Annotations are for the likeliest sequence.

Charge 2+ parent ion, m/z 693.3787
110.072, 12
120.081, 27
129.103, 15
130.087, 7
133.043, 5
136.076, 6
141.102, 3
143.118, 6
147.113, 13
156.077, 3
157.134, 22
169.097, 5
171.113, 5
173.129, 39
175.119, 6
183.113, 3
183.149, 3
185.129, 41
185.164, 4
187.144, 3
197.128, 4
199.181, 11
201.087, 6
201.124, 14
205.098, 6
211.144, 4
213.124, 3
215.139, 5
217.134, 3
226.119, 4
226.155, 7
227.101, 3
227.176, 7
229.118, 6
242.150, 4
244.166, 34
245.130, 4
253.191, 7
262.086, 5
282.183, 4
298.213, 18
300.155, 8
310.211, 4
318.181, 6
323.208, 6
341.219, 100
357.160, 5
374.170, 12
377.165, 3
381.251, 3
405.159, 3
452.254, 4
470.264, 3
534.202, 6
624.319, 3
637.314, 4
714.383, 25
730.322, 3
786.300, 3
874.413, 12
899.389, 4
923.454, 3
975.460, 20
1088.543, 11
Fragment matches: 147.11 y1 | 244.17 y2 | 341.22 y3 | 470.26 y4 | 714.38 y6 | 874.41 y7 | 975.46 y8 | 1088.54 y9 | 185.13 b2 | 298.21 b3 | 129.10 y1-H2O | 130.09 y1-NH3 | 226.16 y2-H2O | 323.21 y3-H2O | 452.25 y4-H2O | 157.13 a2 | 187.14 int LT-CO | 197.13 int LT-H2O | 199.18 int IL-CO | 215.14 int LT | 217.13 int PF-CO | 227.10 int EP | 227.18 int IL | 245.13 int PF | 262.09 int TC[Carbamidomethyl] | 374.17 int PFE | 405.16 int C[Carbamidomethyl]PF | 534.20 int C[Carbamidomethyl]PFE | 120.08 immonium F | 133.04 immonium C(cam)
Shortlist:
#1 LAILTC[Carbamidomethyl]PFEPPK, 99%
Mods: carbamidomethylation on C6 | Chemical formula: C65H104N14O17S | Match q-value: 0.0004 | Neutral mass: 1384.743 Da

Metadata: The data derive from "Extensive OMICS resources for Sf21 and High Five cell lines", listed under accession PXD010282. Organisms in this study: Spodoptera frugiperda and Trichoplusia ni. Experimental condition: strain: Sf21; material: cells; extract: tryptic peptides, high pH reversed-phase prefractionated; method: MaxQuant Andromeda peak list, HCD FTMS. Digestion protease: trypsin. Charge deconvolution was applied to those fragments whose charge was readable.